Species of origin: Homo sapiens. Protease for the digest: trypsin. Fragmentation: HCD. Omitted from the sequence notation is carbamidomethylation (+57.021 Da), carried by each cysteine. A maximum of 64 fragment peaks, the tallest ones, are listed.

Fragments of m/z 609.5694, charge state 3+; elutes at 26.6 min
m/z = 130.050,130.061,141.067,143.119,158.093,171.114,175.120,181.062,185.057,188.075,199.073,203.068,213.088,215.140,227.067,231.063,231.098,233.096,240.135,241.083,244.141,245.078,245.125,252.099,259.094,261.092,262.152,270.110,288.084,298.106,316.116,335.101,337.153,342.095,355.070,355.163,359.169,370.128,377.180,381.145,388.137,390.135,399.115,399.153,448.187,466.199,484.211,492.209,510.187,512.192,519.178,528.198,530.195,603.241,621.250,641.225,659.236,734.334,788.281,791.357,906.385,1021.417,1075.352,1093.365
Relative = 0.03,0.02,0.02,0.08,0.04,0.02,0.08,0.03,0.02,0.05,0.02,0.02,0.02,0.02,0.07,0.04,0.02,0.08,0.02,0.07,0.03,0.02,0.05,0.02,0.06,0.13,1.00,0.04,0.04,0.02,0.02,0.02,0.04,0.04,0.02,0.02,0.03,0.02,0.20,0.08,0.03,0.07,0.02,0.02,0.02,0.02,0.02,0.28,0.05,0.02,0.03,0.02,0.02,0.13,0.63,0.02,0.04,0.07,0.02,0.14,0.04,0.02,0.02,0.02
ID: MEEEGTEDN(+0.98)GLEDDSR
Posterior probability: 0.99
PTMs: deamidation on N9 | Molecular formula: C69H107N19O37S | Matched intensity: 84% | Protein match: Scaffold attachment factor B2 (SAFB2, Q14151) | Taxon: Homo sapiens | Stretches of unproven order: M1-E2, G5-E7
Labelled peaks: 175.12 y1, 262.15 y2, 377.18 y3, 492.21 y4, 621.25 y5, 734.33 y6, 791.36 y7, 906.39 y8, 1021.42 y9, 261.09 b2, 390.14 b3, 519.18 b4, 1093.37 b10, 158.09 y1-NH3, 244.14 y2-H2O, 245.13 y2-NH3, 359.17 y3-H2O, 603.24 y5-H2O, 659.24 b6-H2O, 788.28 b7-H2O, 1075.35 b10-H2O, 233.10 a2, 143.12 internal GL-CO, 171.11 internal GL, 185.06 internal DS-H2O, 203.07 internal DS, 213.09 internal TE-H2O, 227.07 internal ED-H2O, 231.06 internal DN(+0.98), 231.10 internal TE, 241.08 internal EE-H2O, 245.08 internal ED, 259.09 internal EE, 288.08 internal DN(+0.98)G, 298.11 internal EEG-H2O, 316.12 internal EEG, 370.13 internal EEE-H2O, 388.14 internal EEE